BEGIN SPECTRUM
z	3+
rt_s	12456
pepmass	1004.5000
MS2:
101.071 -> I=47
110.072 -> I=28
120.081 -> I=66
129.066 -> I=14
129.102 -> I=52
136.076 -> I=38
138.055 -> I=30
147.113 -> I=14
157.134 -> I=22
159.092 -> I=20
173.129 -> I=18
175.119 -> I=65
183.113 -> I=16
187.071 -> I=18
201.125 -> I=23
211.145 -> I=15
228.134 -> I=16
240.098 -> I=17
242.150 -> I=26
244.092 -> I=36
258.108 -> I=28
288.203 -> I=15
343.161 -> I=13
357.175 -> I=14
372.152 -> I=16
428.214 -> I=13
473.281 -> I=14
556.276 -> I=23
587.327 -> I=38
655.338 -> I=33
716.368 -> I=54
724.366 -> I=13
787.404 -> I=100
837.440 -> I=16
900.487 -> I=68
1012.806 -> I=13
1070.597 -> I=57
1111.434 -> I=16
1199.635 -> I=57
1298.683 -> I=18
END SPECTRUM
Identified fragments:
ion	m/z
imm Q	101.071
a2	157.134
SI-CO internal	173.129
y1	175.119
SI-H2O internal	183.113
AD internal	187.071
SI internal	201.125
QV internal	228.134
EQ-H2O internal	240.098
LQ internal	242.150
QD internal	244.092
EQ internal	258.108
y2	288.203
DQV internal	343.161
LQD internal	357.175
QDQ internal	372.152
b4	428.214
y4	473.281
b5	556.276
y5	587.327
b6	655.338
y6	716.368
b7-H2O	724.366
y7	787.404
b8-H2O	837.440
y8	900.487
y10	1070.597
y11	1199.635
Assignment: ALQDQVSIQSADAQ(+0.98)EQVEGLLAENNALR, very low; or ALQDQVSIQ(+0.98)SADAQEQVEGLLAENNALR, very low; or ALQDQVSIQSADAQEQ(+0.98)VEGLLAENNALR, very low; or ALQDQVSIQSADAQEQVEGLLAENNALR picked at isotope +1, very low
Protein match: GRIP1-associated protein 1 (GRIPAP1, Q4V328); Location: 312-339; Precursor neutral mass: 3010.478 Da

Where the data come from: Taxon: Homo sapiens. Conditions of this sample: material: peripheral blood mononuclear cells; treatment: inflammatory stimulation plus dexamethasone; extract: cytoplasmic proteins. For digestion, trypsin was used. Fragmentation: HCD.